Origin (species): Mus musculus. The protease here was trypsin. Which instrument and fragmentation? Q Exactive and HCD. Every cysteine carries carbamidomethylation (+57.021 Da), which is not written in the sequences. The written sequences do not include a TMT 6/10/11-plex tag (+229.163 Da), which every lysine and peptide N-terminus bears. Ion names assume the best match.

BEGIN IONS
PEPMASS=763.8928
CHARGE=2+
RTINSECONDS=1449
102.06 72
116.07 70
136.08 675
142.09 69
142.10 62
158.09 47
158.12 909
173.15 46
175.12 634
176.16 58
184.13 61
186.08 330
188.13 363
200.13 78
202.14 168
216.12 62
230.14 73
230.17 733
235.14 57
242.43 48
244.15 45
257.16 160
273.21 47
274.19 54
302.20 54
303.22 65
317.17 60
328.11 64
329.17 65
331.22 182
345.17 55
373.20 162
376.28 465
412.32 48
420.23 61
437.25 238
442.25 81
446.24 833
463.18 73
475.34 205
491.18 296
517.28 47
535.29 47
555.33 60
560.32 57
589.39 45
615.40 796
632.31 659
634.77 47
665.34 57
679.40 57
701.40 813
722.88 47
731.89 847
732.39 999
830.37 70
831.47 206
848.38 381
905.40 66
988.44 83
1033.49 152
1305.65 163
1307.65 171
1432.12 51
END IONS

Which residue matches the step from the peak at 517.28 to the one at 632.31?
Gap of 115.03 observed, consistent with residue mass 115.03 for aspartate (D).

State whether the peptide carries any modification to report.
The answer is yes: deamidation on N2 and oxidation on M8.

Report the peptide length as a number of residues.
10 residues long.

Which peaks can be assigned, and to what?
376.28,y1
475.34,y2
679.40,y4
331.22,b1
446.24,b2
517.28,b3
632.31,b4
848.38,b6
905.40,b7
615.40,y4-CH4SO
831.47,y6-CH4SO
830.37,b6-H2O
988.44,b8-CH4SO
303.22,a1
731.89,prec-CH4SO^2+
230.17,cleaved tag
732.39,prec-CH4SO^2+ iso1

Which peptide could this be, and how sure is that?
TN(deam)ADTDGM(ox)VK
ID confidence: very high, 99%

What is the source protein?
Dihydrolipoyl dehydrogenase, mitochondrial (Dld, O08749), residues 431 to 440.

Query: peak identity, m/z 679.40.
The peak at m/z 679.40 is the ion y4, which here means the last 4 residues (GMVK), charge 1+.

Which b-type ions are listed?
b1, b2, b3, b4, b6 and b7.